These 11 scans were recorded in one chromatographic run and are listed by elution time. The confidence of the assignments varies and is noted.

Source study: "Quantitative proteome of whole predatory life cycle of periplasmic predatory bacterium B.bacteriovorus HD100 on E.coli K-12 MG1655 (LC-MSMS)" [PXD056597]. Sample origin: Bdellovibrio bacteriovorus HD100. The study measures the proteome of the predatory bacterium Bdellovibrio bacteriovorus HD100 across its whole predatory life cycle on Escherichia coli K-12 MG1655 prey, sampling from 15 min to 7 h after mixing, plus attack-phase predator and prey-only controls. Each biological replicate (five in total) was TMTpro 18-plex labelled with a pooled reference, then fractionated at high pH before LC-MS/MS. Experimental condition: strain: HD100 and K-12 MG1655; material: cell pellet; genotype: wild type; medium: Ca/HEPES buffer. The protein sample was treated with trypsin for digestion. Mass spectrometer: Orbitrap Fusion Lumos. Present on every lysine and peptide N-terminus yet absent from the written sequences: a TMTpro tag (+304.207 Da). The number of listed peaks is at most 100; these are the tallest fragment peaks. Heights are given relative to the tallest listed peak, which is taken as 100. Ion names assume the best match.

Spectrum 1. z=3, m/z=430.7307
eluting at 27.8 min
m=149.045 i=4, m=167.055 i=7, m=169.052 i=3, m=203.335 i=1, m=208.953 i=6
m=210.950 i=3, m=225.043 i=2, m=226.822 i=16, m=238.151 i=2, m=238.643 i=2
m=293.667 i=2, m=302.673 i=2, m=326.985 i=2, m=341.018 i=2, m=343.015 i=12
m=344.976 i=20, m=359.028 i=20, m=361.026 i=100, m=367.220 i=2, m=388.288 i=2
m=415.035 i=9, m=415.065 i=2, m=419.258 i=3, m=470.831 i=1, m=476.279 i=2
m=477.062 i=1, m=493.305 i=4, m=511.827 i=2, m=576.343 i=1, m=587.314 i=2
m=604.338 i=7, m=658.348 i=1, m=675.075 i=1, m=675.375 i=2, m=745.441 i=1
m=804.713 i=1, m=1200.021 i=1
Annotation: none
Top candidate: no reliable match
Neutral mass: 1289.170 Da

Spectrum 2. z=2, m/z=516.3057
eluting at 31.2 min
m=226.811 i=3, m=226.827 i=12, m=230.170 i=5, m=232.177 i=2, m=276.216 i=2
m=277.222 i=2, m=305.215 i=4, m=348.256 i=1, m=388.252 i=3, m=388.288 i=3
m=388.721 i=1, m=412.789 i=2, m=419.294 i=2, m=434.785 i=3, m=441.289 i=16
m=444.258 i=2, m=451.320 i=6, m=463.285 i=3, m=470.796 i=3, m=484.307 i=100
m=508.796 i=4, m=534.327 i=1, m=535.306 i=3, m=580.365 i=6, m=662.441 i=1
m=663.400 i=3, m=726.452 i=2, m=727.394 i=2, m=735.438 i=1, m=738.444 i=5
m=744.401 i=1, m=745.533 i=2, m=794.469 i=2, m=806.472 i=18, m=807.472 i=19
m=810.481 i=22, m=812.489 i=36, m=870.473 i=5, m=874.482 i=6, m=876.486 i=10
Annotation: none
Top candidate: unassigned
Neutral mass: 1030.597 Da

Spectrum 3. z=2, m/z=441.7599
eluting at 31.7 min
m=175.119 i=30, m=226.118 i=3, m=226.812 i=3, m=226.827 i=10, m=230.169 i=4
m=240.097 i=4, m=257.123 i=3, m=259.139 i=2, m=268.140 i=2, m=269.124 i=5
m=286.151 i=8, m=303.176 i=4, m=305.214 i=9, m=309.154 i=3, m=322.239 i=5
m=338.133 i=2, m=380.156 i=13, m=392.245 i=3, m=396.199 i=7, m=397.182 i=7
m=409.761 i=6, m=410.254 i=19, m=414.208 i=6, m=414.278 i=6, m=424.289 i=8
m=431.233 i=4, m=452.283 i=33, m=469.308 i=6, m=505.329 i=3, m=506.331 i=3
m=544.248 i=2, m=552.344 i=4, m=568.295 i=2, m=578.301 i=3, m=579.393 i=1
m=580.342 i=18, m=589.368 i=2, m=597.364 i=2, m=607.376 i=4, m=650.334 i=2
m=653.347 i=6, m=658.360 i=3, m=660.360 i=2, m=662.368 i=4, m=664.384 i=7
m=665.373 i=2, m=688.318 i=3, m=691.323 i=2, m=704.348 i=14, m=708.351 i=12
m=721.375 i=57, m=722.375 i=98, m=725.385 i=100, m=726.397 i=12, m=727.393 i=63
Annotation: none
Top candidate: unknown
Neutral mass: 881.505 Da

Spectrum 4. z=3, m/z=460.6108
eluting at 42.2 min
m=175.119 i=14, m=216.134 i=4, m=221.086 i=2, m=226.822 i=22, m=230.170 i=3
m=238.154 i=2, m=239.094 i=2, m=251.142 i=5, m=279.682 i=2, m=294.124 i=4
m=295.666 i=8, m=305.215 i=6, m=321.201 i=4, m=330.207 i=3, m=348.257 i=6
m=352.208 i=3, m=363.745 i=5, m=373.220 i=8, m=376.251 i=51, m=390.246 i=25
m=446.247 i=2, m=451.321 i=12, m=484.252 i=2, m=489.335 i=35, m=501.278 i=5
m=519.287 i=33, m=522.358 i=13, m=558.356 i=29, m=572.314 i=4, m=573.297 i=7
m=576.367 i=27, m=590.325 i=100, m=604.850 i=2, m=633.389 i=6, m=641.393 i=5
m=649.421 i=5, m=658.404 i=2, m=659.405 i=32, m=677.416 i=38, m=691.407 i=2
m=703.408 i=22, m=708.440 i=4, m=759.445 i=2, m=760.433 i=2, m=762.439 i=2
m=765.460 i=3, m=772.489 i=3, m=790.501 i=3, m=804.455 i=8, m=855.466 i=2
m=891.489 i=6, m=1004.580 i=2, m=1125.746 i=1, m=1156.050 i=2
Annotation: none
Top candidate: no peptide assigned
Neutral mass: 1378.811 Da

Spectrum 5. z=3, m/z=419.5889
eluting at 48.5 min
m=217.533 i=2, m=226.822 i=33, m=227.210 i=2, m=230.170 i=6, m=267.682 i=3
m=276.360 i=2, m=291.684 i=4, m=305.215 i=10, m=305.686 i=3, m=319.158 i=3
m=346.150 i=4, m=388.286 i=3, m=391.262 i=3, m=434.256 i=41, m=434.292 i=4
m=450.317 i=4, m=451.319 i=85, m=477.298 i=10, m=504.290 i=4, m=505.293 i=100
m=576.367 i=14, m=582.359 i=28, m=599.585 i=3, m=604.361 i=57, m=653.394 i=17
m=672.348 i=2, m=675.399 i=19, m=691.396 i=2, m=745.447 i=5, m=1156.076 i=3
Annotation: none
Top candidate: not identified
Neutral mass: 1255.745 Da

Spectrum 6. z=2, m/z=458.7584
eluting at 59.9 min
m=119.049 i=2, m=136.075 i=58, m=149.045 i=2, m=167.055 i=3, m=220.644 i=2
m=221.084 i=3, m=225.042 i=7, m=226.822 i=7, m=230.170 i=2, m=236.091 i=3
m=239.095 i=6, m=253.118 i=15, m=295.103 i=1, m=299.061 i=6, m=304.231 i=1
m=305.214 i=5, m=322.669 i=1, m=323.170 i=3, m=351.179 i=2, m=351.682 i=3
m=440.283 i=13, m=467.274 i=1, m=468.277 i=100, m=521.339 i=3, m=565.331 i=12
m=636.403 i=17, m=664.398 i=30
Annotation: none
Top candidate: no confident match
Neutral mass: 915.502 Da

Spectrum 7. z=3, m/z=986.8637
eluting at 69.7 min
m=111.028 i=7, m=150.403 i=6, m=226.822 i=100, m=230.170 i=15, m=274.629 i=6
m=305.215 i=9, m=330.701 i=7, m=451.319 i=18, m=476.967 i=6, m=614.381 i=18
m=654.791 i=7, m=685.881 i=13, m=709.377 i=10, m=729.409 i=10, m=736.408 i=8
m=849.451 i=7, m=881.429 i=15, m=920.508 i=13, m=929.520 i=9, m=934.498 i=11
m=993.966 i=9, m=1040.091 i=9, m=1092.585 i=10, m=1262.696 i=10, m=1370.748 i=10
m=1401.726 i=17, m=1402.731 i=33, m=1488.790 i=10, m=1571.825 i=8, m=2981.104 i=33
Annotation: none
Top candidate: no reliable match
Neutral mass: 2957.569 Da

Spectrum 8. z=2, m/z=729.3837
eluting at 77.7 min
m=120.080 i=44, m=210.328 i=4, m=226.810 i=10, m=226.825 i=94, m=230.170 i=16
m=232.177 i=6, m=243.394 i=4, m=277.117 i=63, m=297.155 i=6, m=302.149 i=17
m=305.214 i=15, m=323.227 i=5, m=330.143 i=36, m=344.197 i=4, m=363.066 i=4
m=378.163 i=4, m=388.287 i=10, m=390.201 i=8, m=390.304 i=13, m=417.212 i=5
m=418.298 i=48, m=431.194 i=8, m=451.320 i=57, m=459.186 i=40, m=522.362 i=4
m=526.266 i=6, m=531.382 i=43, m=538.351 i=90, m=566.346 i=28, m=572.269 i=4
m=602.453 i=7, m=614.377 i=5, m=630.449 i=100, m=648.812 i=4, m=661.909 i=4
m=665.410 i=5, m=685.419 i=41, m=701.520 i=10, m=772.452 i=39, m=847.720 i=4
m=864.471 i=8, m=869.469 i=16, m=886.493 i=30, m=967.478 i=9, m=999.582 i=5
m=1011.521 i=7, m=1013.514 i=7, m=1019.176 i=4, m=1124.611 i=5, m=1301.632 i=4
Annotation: none
Top candidate: no confident match
Neutral mass: 1456.753 Da

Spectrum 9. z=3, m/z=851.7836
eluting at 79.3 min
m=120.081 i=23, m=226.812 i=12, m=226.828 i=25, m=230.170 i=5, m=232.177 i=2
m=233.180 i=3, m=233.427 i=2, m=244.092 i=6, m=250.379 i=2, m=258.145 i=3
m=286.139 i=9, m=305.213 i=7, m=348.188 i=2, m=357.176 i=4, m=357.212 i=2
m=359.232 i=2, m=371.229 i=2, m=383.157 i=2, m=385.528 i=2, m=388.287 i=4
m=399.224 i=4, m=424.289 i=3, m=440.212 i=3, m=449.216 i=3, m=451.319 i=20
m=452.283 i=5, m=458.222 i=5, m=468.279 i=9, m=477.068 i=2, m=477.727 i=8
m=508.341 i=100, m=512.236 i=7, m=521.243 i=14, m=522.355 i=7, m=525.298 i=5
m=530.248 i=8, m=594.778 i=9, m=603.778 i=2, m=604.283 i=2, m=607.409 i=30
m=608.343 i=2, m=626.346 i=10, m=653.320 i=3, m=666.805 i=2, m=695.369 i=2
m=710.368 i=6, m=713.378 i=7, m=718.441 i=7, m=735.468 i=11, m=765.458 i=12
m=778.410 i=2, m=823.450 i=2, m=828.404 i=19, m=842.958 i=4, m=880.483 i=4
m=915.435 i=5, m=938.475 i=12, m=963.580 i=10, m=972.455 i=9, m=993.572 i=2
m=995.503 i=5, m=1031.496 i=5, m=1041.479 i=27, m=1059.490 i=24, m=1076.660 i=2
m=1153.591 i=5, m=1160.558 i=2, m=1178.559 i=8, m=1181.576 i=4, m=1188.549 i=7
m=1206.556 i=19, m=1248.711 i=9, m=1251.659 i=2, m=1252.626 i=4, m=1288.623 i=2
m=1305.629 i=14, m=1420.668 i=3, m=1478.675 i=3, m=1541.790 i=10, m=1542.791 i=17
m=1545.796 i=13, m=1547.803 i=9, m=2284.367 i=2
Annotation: none
Top candidate: unassigned
Neutral mass: 2552.329 Da
Seems to contain ions of: FEELDGWAK [z=2] - 451.319 -> y1, 522.355 -> y2, 710.368 -> b3, 765.458 -> y4, 823.450 -> b4, 880.483 -> y5, 938.475 -> b5, 993.572 -> y6, 995.503 -> b6, 1181.576 -> b7, 1251.659 -> y8

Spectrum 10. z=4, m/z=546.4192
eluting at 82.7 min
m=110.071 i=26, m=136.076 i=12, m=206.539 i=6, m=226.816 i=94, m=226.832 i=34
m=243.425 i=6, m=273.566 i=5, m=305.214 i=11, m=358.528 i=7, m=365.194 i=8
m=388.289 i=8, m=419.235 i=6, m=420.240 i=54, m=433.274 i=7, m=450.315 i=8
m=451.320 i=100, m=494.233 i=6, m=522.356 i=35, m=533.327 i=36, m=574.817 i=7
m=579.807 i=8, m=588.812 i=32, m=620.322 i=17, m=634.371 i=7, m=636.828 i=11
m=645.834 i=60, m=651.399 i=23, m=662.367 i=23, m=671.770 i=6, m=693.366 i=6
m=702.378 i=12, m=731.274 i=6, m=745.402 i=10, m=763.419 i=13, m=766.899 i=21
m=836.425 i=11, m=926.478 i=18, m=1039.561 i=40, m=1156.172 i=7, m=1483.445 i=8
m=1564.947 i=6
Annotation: none
Top candidate: unidentified
Neutral mass: 2181.648 Da
Seems to contain ions of: DLETYLHNIEEAK [z=4] - 451.320 -> y1, 522.356 -> y2, 533.327 -> b2, 651.399 -> y3, 662.367 -> b3, 763.419 -> b4, 926.478 -> b5, 1039.561 -> b6

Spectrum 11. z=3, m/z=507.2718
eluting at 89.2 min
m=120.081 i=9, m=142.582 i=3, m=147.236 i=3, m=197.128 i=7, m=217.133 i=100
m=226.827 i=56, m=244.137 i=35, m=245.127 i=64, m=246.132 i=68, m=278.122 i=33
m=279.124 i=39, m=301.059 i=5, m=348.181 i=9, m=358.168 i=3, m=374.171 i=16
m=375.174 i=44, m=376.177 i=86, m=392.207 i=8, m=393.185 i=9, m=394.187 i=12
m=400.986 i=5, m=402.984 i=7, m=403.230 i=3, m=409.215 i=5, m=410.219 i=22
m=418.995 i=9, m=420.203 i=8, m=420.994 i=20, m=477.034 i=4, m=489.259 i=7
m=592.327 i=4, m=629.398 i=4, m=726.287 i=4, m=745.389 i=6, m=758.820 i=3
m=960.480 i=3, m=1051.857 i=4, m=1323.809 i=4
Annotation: none
Top candidate: unknown
Neutral mass: 1518.794 Da